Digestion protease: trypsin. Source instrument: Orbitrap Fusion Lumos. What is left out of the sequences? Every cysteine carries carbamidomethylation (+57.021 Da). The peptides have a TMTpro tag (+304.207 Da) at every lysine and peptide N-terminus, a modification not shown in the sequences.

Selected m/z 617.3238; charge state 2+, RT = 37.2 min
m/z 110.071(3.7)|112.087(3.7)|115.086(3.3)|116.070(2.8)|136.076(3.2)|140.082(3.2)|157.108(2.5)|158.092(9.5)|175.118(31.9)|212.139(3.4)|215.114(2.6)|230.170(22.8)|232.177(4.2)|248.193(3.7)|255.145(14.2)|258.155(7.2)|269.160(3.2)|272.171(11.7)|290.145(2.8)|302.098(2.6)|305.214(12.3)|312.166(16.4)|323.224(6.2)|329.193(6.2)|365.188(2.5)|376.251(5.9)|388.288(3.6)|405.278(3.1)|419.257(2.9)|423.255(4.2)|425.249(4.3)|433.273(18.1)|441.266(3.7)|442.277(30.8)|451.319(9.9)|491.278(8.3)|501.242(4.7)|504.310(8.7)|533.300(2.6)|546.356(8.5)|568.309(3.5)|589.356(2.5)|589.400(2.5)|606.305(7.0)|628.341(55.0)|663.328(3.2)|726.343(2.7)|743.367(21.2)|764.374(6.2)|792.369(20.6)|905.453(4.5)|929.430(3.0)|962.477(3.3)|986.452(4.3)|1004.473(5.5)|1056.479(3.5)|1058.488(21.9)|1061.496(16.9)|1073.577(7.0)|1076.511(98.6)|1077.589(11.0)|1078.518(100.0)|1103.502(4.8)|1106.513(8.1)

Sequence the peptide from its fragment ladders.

The neutral mass calculated from the precursor m/z 617.3238 and charge 2+ is 1232.633 Da.

Start at 19.018 (water plus a proton) and follow the y series from the C-terminus:
y1 175.118: +156.100 = R
y2 272.171: +97.053 = P
y3 329.193: +57.022 = G
y4 442.277: +113.084 = L/I
y? 628.341: +186.064 = tentatively W, or A + D, or E + G, order unknown
y? 743.367: +115.026 = D
End of the y ladder to MH+: 490.27 = tentatively W, or A + D, or E + G, after taking off the terminal +304.21, order unknown

With a proton (1.007) as the starting point, the b ladder from the N-terminus reads:
b? 491.278: +490.271 = tentatively W, or A + D, or E + G, after taking off the terminal +304.21, order unknown
b? 606.305: +115.027 = D
b? 663.328: +57.023 = G
b? 792.369: +129.041 = E
b? 905.453: +113.084 = L/I
b? 962.477: +57.024 = G
Interval from the last b ion to the full peptide (MH+ less H2O): 253.15 = tentatively P + R, order unknown

Together the steps give [490.271 Da]DGELGPR, with each open stretch written as its mass. Mass does not tell L from I, so L stands for either.

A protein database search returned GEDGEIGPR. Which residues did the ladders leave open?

(+304.21)-GE accounts for the 490.271 gap (calc. 490.271).
Total: 1232.632 Da calculated, 1232.633 Da from the precursor.

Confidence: 99%
Identified fragments:
m/z 628.34: y6
m/z 175.12: y1
m/z 442.28: y4
m/z 743.37: y7
m/z 792.37: b5
m/z 312.17: y3-NH3
m/z 255.15: y2-NH3
m/z 305.21: whole tag
m/z 272.17: y2
m/z 158.09: y1-NH3
m/z 491.28: b2
m/z 606.31: b3
m/z 329.19: y3
m/z 764.37: a5
m/z 905.45: b6
m/z 425.25: y4-NH3
m/z 112.09: R-NH3 immonium
m/z 962.48: b7
m/z 663.33: b4
m/z 726.34: y7-NH3
m/z 302.10: int. EDG
m/z 157.11: y1-H2O